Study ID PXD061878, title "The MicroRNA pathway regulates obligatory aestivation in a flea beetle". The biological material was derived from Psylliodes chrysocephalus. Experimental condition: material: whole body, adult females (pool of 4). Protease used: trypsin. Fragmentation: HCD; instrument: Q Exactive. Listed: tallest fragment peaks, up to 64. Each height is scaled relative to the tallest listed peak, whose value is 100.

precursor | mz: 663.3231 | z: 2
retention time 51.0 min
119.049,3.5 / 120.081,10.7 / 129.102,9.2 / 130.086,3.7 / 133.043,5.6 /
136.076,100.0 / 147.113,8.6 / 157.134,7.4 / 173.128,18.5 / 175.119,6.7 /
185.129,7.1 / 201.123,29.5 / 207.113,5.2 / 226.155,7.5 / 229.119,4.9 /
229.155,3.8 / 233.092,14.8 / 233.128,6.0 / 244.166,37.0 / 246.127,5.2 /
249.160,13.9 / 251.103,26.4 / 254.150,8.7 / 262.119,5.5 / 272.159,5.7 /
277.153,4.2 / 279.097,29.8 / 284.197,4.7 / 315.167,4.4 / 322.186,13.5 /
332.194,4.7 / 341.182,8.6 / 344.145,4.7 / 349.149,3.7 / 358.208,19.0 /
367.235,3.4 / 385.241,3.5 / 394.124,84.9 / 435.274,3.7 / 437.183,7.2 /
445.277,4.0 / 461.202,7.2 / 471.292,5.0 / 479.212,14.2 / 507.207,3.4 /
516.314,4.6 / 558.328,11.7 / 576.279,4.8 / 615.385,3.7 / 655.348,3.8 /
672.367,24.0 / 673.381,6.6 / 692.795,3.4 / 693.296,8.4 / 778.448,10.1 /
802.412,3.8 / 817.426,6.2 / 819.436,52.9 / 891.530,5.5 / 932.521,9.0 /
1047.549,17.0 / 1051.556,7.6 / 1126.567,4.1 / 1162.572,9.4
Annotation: 120.081 immonium F, 129.102 y1-H2O, 130.086 y1-NH3, 136.076 immonium Y, 147.113 y1, 173.128 int(SL-CO), 201.123 int(SL), 226.155 y2-H2O, 229.119 int(DI), 244.166 y2, 251.103 a2, 262.119 int(FN), 279.097 b2, 315.167 int(NSL), 341.182 y3-NH3, 344.145 int(DDI), 349.149 int(FNS), 358.208 y3, 394.124 b3, 471.292 y4, 479.212 a4, 507.207 b4, 558.328 y5, 672.367 y6, 802.412 y7-NH3, 819.436 y7, 932.521 y8, 1047.549 y9, 1162.572 y10
Candidate: YDDIFNSLNPK [99%]
Chemical formula: C60H88N14O20; Calculated monoisotopic mass: 1324.6299 Da; Precursor mass error: +1.3 ppm; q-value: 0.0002; Measured neutral mass: 1324.632 Da; Stretches of unproven order: none